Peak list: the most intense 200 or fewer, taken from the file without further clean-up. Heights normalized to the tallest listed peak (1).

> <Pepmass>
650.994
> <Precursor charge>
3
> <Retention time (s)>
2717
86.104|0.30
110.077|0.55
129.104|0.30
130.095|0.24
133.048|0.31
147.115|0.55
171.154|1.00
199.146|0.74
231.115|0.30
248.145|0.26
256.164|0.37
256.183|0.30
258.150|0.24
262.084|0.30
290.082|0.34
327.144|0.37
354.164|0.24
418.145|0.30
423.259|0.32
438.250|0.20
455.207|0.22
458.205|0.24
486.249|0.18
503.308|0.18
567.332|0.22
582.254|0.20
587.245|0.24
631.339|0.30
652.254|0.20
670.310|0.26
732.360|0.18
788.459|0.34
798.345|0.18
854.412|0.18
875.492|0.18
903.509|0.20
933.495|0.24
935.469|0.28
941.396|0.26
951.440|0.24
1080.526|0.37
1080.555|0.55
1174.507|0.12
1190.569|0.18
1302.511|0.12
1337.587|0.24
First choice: VVGVVC[Carbamidomethyl]EQFSNTHAYLK
Probability correct: 0.90
Observed mass: 1949.960 Da
Identified fragments:
- 171.154: a2
- 199.146: b2
- 147.115: y1
- 1080.555: y9
- 256.164: b3
- 423.259: y3
- 133.048: Imm-C(cam)
- 129.104: y1-H2O
- 418.145: int C[Carbamidomethyl]EQ
- 631.339: y5
- 933.495: y8
- 854.412: b8-NH3
- 1190.569: y10-H2O

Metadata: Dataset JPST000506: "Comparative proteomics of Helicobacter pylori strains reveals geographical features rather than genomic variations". Recorded for this sample: organism: Helicobacter pylori. Proteins were digested with trypsin.